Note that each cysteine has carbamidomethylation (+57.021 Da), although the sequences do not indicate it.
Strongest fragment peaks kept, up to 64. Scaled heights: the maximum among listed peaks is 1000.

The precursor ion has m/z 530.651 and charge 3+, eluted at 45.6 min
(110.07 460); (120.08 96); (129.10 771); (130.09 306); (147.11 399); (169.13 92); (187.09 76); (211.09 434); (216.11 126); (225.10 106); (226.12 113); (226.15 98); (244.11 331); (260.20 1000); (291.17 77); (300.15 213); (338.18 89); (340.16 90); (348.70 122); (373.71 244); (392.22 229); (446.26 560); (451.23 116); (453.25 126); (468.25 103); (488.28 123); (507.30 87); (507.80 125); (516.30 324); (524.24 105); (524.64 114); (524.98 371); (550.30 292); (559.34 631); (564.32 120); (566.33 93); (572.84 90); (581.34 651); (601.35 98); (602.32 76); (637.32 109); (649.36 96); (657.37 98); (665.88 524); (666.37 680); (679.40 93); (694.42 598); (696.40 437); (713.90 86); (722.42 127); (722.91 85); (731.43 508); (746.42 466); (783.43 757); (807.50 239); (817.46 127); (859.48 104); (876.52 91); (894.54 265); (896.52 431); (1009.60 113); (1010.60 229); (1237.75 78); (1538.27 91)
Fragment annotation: 110.07 = H immonium | 129.10 = y1-H2O | 130.09 = y1-NH3 | 147.11 = y1 | 225.10 = internal SH | 226.12 = b4-NH3^2+ | 226.15 = b2 | 260.20 = y2 | 291.17 = b5^2+ | 300.15 = internal LGE | 338.18 = internal ISH | 340.16 = internal PQN | 348.70 = y6^2+ | 392.22 = y7^2+ | 446.26 = y4 | 451.23 = b4-NH3 | 453.25 = internal PQNL | 468.25 = b4 | 507.30 = b9-H2O^2+ | 507.80 = b9-NH3^2+ | 516.30 = b9^2+ | 524.64 = prec-H2O^3+ | 524.98 = prec-NH3^3+ | 559.34 = y5 | 564.32 = b5-NH3 | 566.33 = internal PQNLL | 572.84 = b10^2+ | 581.34 = b5 | 601.35 = b11^2+ | 657.37 = b12-NH3^2+ | 665.88 = b12^2+ | 694.42 = b6 | 696.40 = y6 | 713.90 = b13-NH3^2+ | 722.42 = b13^2+ | 722.91 = y13-NH3^2+ | 731.43 = y13^2+ | 783.43 = y7 | 807.50 = b7 | 876.52 = b8-H2O | 894.54 = b8 | 896.52 = y8 | 1009.60 = y9
Ranked matches:
  KPQNLLISHLGELK	0.99
Mods: none
Chemical formula: C72H124N20O20
Monoisotopic mass: 1588.9301 Da
Intensity explained: 75%
Bond coverage: 12 of 13
Neutral mass: 1588.931 Da
Residues the ladder does not order: Q3-N4

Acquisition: Species sampled: Homo sapiens. Acquired with HCD fragmentation.